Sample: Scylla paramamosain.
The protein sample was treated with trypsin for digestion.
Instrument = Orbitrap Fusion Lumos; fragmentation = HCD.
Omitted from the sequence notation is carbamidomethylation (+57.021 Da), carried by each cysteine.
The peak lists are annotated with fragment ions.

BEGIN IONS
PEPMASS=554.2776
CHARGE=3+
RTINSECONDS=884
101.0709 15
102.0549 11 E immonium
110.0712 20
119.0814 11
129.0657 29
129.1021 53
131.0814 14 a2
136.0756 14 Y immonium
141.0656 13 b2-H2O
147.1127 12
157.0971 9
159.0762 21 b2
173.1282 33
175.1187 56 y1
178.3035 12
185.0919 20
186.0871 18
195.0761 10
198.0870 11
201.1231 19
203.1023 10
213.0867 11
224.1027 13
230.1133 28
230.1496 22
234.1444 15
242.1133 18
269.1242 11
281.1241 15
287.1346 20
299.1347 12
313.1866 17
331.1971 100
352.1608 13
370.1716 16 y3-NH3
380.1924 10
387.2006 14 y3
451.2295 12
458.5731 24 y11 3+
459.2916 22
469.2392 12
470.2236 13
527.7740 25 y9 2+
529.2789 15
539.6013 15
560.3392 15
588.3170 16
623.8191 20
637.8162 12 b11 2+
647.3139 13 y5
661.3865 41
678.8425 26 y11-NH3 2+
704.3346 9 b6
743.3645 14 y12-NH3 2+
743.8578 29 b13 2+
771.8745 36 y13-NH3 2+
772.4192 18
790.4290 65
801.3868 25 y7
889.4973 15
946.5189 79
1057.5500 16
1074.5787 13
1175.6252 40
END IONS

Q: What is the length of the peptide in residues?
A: Residues: 14.

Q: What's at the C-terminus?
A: Arginine [R].

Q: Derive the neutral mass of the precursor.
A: Applying (m/z − 1.00728) × 3 yields 1659.811 Da.

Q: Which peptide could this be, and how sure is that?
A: TGEYRPRPGPYPDR (99%)